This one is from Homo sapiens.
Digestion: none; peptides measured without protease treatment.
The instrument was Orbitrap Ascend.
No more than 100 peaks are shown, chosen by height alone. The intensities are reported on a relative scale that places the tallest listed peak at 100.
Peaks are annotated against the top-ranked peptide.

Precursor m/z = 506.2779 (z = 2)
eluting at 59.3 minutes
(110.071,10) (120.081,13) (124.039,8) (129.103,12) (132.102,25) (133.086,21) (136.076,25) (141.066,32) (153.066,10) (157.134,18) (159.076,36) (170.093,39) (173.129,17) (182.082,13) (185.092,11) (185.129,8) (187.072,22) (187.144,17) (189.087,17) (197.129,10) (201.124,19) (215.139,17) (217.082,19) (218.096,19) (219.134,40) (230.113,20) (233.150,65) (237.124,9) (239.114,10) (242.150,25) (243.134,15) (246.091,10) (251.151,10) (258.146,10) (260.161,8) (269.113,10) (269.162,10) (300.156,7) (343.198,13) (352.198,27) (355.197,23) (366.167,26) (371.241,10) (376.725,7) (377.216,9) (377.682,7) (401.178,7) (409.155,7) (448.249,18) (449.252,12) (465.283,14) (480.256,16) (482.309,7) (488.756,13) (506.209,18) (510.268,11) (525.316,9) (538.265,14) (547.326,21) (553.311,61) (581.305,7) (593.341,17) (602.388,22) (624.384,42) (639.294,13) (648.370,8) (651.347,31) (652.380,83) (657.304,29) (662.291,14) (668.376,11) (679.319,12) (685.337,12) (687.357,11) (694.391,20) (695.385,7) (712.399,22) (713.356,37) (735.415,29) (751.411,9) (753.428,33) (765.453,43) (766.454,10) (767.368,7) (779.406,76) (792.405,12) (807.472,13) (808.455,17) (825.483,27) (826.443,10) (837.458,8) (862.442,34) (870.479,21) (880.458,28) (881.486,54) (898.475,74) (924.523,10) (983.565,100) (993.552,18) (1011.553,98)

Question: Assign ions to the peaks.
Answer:
132.102 y1+ +I
233.150 y2+ +T
712.399 y6+
825.483 y7+ +I
187.072 b2+ +GE
300.156 b3+ +I
538.265 b5+ +TH
651.347 b6+ +L
779.406 b7+ +Q
880.458 b8+ +T
215.139 y2-H2O+
343.198 y3-H2O+
593.341 y5-H2O+
694.391 y6-H2O+
807.472 y7-H2O+
808.455 y7-NH3+
862.442 b8-H2O+
159.076 a2+
510.268 a5+
751.411 a7+
1011.553 p+
352.198 internal ITH
465.283 internal ITHL
480.256 internal THLQ
110.071 immonium H

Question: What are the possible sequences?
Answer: GEITHLQTI
Estimated probability: 99%
Looks chimeric with: NMYGKVVTV (2+), giving y2+ 219.134, b2+ 246.091, b3+ 409.155, y6+ 602.388, y7+ 765.453, b7+ 792.405